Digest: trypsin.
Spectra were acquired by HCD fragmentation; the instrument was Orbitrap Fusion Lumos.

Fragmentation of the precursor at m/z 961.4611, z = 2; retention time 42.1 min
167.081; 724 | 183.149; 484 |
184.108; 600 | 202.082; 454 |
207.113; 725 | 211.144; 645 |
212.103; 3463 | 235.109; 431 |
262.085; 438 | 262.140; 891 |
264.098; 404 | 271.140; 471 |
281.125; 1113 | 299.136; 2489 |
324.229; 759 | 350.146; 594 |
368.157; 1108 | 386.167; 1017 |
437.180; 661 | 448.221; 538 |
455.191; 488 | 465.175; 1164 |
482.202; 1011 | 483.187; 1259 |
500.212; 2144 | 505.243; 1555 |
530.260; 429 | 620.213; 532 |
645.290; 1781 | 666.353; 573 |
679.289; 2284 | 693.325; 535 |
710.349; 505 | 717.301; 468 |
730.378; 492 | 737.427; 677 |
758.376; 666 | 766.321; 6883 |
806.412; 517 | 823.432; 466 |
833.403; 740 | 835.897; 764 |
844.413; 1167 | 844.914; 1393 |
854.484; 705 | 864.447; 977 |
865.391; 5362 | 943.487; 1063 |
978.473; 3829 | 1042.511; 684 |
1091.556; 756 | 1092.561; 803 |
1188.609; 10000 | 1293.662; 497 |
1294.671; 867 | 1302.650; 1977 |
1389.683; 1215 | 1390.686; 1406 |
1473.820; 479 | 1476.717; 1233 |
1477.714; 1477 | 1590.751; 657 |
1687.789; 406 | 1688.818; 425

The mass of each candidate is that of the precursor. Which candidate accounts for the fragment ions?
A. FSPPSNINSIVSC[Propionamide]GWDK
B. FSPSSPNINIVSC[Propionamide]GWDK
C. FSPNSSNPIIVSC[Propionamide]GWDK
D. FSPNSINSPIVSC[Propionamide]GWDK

Option: C; peptide: FSPNSSNPIIVSC[Propionamide]GWDK. Matching the b and y ions to the spectrum gives 11 for A, 11 for B, 15 for C and 13 for D.

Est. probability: 0.90
Labelled peaks: 1188.609: y(10); 766.321: y(6); 865.391: y(7); 978.473: y(8); 212.103: internal PN; 299.136: internal SPN; 679.289: y(5); 500.212: internal PNSSN; 1302.650: y(11); 505.243: y(4); 1477.714: y(13) M+1; 1390.686: y(12) M+1; 844.914: y(15)^2+ M+1; 1476.717: y(13); 1389.683: y(12); 844.413: y(15)^2+; 281.125: internal SPN-H2O; 386.167: internal SPNS; 262.140: y(2); 1092.561: y(9) M+1; 835.897: y(15)-NH3^2+; 324.229: internal PII; 1091.556: y(9); 207.113: a(2); 1590.751: y(14); 211.144: internal PI; 184.108: internal PN-CO; 448.221: y(3); 183.149: internal PI-CO; 202.082: internal NS; 262.085: internal SC[Propionamide]; 235.109: b(2)